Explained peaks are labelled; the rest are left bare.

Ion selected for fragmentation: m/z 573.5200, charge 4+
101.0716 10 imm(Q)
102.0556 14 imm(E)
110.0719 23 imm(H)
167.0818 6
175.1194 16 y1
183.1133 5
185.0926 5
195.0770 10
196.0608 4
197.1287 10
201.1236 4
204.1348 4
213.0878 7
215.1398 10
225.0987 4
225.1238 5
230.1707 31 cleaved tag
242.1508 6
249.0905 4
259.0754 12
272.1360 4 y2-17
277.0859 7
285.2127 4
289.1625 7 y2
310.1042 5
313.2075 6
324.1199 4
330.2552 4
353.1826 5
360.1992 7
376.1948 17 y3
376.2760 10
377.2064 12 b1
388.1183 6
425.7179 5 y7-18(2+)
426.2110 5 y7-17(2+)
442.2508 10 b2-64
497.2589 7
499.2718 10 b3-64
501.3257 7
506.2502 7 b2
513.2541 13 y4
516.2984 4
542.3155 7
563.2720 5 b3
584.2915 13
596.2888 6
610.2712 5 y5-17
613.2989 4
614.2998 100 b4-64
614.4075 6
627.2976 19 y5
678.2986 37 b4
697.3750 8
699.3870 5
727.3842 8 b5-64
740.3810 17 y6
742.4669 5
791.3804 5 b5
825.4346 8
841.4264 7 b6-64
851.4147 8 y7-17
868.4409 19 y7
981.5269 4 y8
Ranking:
#1 [TMT6plex]-M[Oxidation]EGDLNEM[Oxidation]EIQLNHSNR, probability 99%
Formula: C89[13C]4H152N27[15N]O35S2
Share of listed intensity explained: 64%
Bond coverage: 13 of 16
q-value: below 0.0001
Order not fixed by the main ion series: N6-E9

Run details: The material is from Mus musculus. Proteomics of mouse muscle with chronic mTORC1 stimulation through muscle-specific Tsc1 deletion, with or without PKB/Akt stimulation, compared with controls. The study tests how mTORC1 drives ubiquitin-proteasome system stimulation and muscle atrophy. Sample details: material: skeletal muscle. The protein sample was treated with trypsin for digestion. MS used: Q Exactive HF.